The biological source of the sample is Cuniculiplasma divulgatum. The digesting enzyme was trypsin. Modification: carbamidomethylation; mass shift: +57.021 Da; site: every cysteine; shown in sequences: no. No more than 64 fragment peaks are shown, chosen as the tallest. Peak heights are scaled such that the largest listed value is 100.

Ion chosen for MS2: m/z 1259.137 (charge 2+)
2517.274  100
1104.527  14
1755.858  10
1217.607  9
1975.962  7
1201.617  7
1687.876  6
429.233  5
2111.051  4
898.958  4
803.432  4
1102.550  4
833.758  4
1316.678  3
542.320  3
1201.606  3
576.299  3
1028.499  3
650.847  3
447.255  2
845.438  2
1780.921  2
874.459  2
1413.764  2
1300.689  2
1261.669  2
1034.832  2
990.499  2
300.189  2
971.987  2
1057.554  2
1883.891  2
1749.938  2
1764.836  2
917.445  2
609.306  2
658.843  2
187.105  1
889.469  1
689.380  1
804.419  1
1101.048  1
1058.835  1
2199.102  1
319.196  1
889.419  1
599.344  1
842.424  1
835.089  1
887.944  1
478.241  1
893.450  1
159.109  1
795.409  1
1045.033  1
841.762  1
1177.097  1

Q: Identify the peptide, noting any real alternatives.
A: SVLELGGSDPFVVLDDANLEQTAK
Reliability: confident

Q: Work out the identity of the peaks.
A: 187.105 b2, 300.189 b3, 319.196 y3, 429.233 b4, 447.255 y4, 542.320 b5, 576.299 y5, 599.344 b6, 658.843 y12 2+, 689.380 y6, 803.432 y7, 874.459 y8, 887.944 y16 2+, 1045.033 y20 2+, 1101.048 y21-NH3 2+, 1102.550 b11, 1104.527 y10, 1201.606 b12, 1217.607 y11, 1300.689 b13, 1316.678 y12, 1413.764 b14, 1975.962 y19, 2199.102 b21, 2517.274 precursor

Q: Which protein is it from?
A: NAD-dependent aldehyde dehydrogenase (CSP5_0374, A0A1N5SVW1), residues 218 to 241 (not unique: other genes encoding it, 1).

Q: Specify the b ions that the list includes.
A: b2, b3, b4, b5, b6, b11, b12, b13, b14 and b21.